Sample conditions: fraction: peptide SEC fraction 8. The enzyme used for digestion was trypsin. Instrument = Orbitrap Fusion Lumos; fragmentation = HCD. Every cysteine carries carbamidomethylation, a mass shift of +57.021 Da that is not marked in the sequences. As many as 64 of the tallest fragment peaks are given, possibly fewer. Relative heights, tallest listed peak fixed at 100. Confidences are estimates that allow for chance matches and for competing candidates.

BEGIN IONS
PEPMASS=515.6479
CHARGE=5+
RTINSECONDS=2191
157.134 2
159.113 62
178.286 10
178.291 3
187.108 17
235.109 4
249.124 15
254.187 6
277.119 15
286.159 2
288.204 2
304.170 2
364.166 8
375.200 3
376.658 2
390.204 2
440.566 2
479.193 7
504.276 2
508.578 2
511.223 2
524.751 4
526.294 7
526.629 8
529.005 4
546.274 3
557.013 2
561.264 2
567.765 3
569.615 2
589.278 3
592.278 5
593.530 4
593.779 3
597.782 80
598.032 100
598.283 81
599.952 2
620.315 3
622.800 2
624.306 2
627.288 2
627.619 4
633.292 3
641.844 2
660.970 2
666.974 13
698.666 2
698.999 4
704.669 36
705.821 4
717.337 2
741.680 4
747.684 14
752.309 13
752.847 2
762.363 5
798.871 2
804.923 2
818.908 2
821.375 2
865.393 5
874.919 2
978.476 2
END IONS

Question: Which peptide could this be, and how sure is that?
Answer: SVFELTQQHHHDHLICLDCGK (99%)

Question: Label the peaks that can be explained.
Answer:
159.113 a2
704.669 y17(3+)
187.108 b2
747.684 y18(3+)
752.309 y6
666.974 y16(3+)
364.166 y3
479.193 y4
592.278 y5
865.393 y7
633.292 y15(3+)
376.658 y6(2+)
798.871 b13(2+)
821.375 y13(2+)
978.476 y8
390.204 FEL internal
752.847 y12(2+)

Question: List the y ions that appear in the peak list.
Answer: y3, y4, y5, y6, y7, y8, y12, y13, y15, y16, y17 and y18.

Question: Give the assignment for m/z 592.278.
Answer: The m/z 592.278 peak is y5, meaning the last 5 residues (LDCGK), charge 1+.

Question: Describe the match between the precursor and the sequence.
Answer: The calculated m/z comes out at 515.6453, for an error of +4.9 ppm.

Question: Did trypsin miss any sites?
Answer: The peptide contains none.